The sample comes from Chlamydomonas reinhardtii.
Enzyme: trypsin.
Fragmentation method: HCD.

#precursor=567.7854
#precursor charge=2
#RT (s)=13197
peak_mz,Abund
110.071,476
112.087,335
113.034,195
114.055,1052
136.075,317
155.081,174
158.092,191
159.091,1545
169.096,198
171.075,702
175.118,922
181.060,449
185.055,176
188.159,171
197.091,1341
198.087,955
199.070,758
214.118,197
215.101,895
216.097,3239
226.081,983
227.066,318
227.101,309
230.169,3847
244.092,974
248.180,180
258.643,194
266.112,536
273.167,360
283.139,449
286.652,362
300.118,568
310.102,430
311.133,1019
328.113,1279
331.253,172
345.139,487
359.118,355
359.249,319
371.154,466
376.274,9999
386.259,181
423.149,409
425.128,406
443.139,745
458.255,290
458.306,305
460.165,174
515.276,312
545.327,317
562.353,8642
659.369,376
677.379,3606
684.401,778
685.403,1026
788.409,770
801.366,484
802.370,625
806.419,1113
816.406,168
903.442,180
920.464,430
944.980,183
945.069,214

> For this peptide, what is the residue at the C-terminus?
That is lysine (K).

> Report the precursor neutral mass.
Mass (neutral) 1133.556 Da, computed as (m/z − 1.00728) × 2.

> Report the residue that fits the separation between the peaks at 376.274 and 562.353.
Here the gap is 186.079, a match for tryptophan (W) with its residue mass of 186.079.

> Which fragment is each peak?
376.274: y1 +K(+229.16), 562.353: y2 +W, 677.379: y3 +D, 806.419: y4 +E, 920.464: y5 +N, 114.055: b1 +(+42.01)-A, 215.101: b2 +T, 359.249: y1-NH3, 545.327: y2-NH3, 659.369: y3-H2O, 788.409: y4-H2O, 903.442: y5-NH3, 197.091: b2-H2O, 311.133: b3-H2O, 198.087: internal TN-H2O, 216.097: internal TN, 226.081: internal NE-H2O, 244.092: internal NE, 345.139: internal TNE, 359.118: internal NED, 460.165: internal TNED, 159.091: immonium W, 230.169: intact tag

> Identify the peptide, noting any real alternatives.
  (+42.01)-ATNEDWK(+229.16) 99%

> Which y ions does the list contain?
y1, y2, y3, y4 and y5.

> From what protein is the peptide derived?
RNA helicase (CHLRE_04g223850v5, A8IT25), residues 2 to 8.